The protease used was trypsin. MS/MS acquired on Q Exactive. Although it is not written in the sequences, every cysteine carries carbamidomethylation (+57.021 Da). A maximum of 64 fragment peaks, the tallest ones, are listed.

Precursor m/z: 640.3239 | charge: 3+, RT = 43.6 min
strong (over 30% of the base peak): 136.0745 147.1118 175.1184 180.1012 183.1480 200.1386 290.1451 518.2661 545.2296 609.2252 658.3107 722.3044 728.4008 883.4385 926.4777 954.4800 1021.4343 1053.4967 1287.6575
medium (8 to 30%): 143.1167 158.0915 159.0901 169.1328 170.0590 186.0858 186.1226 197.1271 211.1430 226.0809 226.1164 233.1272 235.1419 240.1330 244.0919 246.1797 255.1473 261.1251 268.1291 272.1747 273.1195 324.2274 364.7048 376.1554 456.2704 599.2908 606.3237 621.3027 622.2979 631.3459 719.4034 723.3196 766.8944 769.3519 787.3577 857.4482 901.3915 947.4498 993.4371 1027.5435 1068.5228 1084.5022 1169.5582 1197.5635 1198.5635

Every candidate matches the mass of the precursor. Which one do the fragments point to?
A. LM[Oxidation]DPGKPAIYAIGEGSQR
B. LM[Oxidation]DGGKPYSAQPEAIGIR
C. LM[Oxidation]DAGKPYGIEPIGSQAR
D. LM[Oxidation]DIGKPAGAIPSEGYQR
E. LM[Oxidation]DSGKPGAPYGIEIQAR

Answer: C

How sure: near certain
Fragment annotation: [(136.0745, "Imm-Y"), (158.0915, "y1-NH3+"), (175.1184, "y1+"), (197.1271, "b2-CH4SO+"), (233.1272, "a2+"), (244.0919, "internal-DAG"), (261.1251, "b2+"), (273.1195, "internal-GSQ"), (364.7048, "y7++"), (376.1554, "b3+"), (518.2661, "y5+"), (631.3459, "y6+"), (728.4008, "y7+"), (857.4482, "y8+"), (1027.5435, "y10+"), (1287.6575, "y12+")]
Likely also present: WLRPSEGGANELGM[Oxidation]DDR, charge 3, m/z 640.29; its peaks: y2+ 290.1451, b3+ 456.2704, y5+ 609.2252, b8+ 883.4385, b9+ 954.4800, b10+ 1068.5228, b11+ 1197.5635